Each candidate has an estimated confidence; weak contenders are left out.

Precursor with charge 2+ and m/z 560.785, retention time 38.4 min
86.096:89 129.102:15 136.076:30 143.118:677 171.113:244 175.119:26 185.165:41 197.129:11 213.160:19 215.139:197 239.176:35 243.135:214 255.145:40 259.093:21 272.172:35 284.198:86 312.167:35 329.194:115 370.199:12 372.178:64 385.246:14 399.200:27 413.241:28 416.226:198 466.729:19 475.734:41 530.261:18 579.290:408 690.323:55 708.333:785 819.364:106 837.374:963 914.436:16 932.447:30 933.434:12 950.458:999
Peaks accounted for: 86.096 is Imm-L/I, 136.076 is Imm-Y, 143.118 is a2+, 171.113 is b2+, 175.119 is y1+, 185.165 is VL-CO internal, 213.160 is VL internal, 215.139 is LE-CO internal, 243.135 is LE internal, 255.145 is y2-NH3+, 259.093 is EE internal, 272.172 is y2+, 284.198 is b3+, 312.167 is y3-NH3+, 329.194 is y3+, 372.178 is LEE internal, 385.246 is a4+, 399.200 is y4-NH3+, 413.241 is b4+, 416.226 is y4+, 466.729 is y8-H2O++, 475.734 is y8++, 579.290 is y5+, 690.323 is y6-H2O+, 708.333 is y6+, 819.364 is y7-H2O+, 837.374 is y7+, 932.447 is y8-H2O+, 933.434 is y8-NH3+, 950.458 is y8+
First choice: AVLEEYSGPR
Conf.: high
Modifications: none
Elemental formula: C49H77N13O17
Explained intensity: 98%
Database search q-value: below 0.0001
Protein: Inactive ATP-dependent zinc metalloprotease FTSHI 1 (KIW84_070709, A0A9D4VH19)
Protein positions: 217-226
Residues the ladder does not order: A1-V2

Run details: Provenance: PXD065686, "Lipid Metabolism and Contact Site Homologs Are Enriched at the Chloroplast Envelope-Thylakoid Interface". The sample originates from Lathyrus oleraceus. Sample details: material: chloroplast membrane fraction; extract: sucrose gradient membrane fraction, in-gel tryptic digest. Protease for the digest: trypsin. Measured on Orbitrap Eclipse.